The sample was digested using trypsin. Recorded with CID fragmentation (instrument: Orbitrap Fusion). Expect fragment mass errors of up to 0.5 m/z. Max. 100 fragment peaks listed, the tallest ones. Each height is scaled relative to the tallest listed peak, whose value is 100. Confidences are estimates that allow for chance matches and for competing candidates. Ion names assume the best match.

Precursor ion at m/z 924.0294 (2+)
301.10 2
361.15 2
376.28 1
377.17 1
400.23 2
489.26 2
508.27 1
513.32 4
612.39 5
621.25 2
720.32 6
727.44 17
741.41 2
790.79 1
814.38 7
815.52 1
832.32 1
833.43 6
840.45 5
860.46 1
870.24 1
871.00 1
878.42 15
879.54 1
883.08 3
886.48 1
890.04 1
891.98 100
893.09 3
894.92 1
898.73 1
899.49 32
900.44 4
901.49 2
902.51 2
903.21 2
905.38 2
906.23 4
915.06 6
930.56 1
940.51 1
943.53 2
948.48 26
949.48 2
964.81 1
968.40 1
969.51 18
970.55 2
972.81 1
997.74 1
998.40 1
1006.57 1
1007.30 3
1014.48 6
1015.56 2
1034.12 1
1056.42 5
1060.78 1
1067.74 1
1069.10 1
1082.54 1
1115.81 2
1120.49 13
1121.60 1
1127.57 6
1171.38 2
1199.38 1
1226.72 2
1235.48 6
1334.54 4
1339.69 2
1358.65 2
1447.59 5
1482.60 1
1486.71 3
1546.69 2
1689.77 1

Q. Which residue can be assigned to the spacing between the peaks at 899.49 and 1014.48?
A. The gap is 114.99, which matches aspartate (D), residue mass 115.03.

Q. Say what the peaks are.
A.
y2 +LK(tmt)	489.26
y6	899.49
y7 +D	1014.48
y8 +L	1127.57
y10 +LV	1339.69
b5	621.25
b6 +V	720.32
b7 +L	833.43
b8 +D	948.48
b12	1358.65
y11^2+ or b13-H2O^2+	727.44
p-H2O^2+	915.06
y6 isotope	900.44
b8 isotope	949.48
y7 isotope	1015.56

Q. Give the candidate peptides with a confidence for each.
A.
* HEQILVLDPPTDLK(tmt) - 0.99